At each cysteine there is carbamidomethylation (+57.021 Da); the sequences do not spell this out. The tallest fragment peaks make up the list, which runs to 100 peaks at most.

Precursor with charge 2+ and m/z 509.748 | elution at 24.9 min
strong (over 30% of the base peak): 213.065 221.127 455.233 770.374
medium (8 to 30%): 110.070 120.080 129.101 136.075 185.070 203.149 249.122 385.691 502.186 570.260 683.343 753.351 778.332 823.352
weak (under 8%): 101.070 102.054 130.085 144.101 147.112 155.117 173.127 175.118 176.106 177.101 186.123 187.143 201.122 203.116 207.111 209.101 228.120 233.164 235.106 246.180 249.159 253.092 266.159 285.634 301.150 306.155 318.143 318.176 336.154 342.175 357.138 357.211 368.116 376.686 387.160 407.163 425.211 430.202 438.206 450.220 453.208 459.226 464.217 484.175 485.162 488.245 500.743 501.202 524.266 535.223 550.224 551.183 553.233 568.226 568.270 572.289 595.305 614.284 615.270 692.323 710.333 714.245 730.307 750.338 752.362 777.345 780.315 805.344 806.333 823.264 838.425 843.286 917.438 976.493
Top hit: TFSIDHDR[+28.0313] (probable)
Chemical formula: C44H67N13O15; Matched intensity: 65%; Bonds covered: 7 of 7; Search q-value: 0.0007; Precursor neutral mass: 1017.481 Da; Residues whose order the peaks leave open: none
Fragment ions:
221.127 → a2
770.374 → y6
455.233 → y3
570.260 → y4
203.149 → y1
683.343 → y5
249.122 → b2
120.080 → imm. F
110.070 → imm. H
385.691 → y6++
753.351 → y6-NH3
318.143 → b3-H2O
173.127 → SI-CO internal
336.154 → b3
752.362 → y6-H2O
459.226 → y7++
342.175 → y5++
917.438 → y7
318.176 → y2
553.233 → y4-NH3
500.743 → precursor-H2O++
253.092 → DH internal
438.206 → y3-NH3
285.634 → y4++
376.686 → y6-H2O++
207.111 → FS-CO internal
450.220 → y7-H2O++
235.106 → FS internal
201.122 → SI internal
453.208 → SIDH internal
186.123 → y1-NH3
301.150 → y2-NH3
368.116 → DHD internal

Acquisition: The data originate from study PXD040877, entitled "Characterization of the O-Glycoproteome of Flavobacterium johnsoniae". Taxonomy: Flavobacterium johnsoniae UW101. Experimental condition: strain: UW101; material: soluble fraction; extract: SDS-PAGE gel bands, trypsin digest. Digestion: trypsin. Instrument used: Orbitrap Fusion Lumos.